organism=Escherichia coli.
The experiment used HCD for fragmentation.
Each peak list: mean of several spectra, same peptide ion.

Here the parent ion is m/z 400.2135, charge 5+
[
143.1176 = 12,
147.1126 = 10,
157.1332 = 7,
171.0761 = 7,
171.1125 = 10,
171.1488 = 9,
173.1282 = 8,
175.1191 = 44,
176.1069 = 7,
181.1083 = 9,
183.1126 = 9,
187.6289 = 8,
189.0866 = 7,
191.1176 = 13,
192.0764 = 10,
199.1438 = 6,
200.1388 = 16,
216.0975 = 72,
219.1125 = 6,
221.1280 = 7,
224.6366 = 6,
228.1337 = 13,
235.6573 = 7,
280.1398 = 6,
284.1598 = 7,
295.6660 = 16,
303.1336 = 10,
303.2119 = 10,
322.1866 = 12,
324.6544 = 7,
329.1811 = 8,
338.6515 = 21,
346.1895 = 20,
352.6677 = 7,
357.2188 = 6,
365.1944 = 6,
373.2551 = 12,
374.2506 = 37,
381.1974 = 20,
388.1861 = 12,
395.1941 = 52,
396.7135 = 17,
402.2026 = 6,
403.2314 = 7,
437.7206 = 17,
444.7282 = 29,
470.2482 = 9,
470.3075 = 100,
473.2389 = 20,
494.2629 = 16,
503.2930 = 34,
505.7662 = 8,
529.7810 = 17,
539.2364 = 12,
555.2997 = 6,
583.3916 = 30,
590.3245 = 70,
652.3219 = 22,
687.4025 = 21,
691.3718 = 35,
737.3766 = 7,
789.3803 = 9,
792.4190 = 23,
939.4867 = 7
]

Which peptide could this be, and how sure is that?
LAHAMGAHVVAFTTSEAKR
Confidence: almost certain, 99%
Other contenders: none

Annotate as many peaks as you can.
y5 (590.3245) | b8(2+) (395.1941) | y1 (175.1191) | y3 (374.2506) | y6 (691.3718) | y4 (503.2930) | b9(2+) (444.7282) | y7 (792.4190) | b7 (652.3219) | y6(2+) (346.1895) | y7(2+) (396.7135) | b11(2+) (529.7810) | y5(2+) (295.6660) | internal AK (200.1388) | b10(2+) (494.2629) | internal AF-CO (191.1176) | b3 (322.1866) | internal VA-CO (143.1176) | y2 (303.2119) | internal VA (171.1125) | b8 (789.3803) | y8(2+) (470.2482) | internal VV-CO (171.1488) | y9(2+) (505.7662) | y3(2+) (187.6289) | internal EAK (329.1811) | a2 (157.1332) | internal TS (189.0866) | y8 (939.4867) | internal TS-H2O (171.0761) | internal GAHV (365.1944) | y10(2+) (555.2997) | internal AHA (280.1398) | internal VV (199.1438) | internal AF (219.1125)

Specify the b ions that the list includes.
b3, b7, b8, b9, b10 and b11.

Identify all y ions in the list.
y1, y2, y3, y4, y5, y6, y7, y8, y9 and y10.

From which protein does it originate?
Aldehyde reductase YahK (yahK, P75691), residues 193 to 211.

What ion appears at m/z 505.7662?
Peak at m/z 505.7662, assigned y9(2+): the last 9 residues (AFTTSEAKR), charge 2+.